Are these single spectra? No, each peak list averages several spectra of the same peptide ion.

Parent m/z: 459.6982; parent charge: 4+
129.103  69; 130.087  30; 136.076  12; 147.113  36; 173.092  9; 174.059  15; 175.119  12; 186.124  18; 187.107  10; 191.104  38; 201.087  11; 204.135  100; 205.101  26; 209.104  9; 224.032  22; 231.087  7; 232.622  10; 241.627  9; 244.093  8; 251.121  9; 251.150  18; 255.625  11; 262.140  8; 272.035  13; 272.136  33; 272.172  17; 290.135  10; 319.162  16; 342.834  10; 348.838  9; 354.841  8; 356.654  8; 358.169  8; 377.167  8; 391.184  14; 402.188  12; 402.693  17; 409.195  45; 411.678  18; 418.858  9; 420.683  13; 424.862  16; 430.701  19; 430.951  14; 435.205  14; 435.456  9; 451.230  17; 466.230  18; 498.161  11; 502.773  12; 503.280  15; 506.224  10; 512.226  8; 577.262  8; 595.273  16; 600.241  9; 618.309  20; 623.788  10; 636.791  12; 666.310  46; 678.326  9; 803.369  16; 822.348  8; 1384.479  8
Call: RDHTS(ph)DQLHAEFDGK [favoured, 70%]; alternatively RDHT(ph)SDQLHAEFDGK [outside chance, 30%]
Protein: Lysine--tRNA ligase (lysS, P0A8N3); Taxon: Escherichia coli
Assigned peaks (top candidate): 204.135 is y2, 129.103 is y1-H2O, 666.310 is y6, 409.195 is b3, 147.113 is y1, 272.136 is b2, 130.087 is y1-NH3, 205.101 is b3^2+, 186.124 is y2-H2O, 251.150 is internal-LH, 466.230 is y4, 411.678 is b7-H3PO4^2+, 451.230 is internal-LHAE, 803.369 is y7, 319.162 is y3, 595.273 is y5, 435.205 is prec-H3PO4^4+, 391.184 is b3-H2O, 402.188 is y7^2+, 636.791 is b11-H3PO4^2+, 201.087 is internal-AE, 255.625 is b4^2+, 290.135 is b5-H3PO4^2+, 187.107 is y2-NH3, 209.104 is internal-HA, 173.092 is internal-AE-CO, 435.456 is prec-H3PO4^4+ 13C, 244.093 is internal-DQ, 822.348 is b7-H3PO4, 577.262 is y5-H2O

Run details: Species of origin: Escherichia coli. Which fragmentation method? HCD.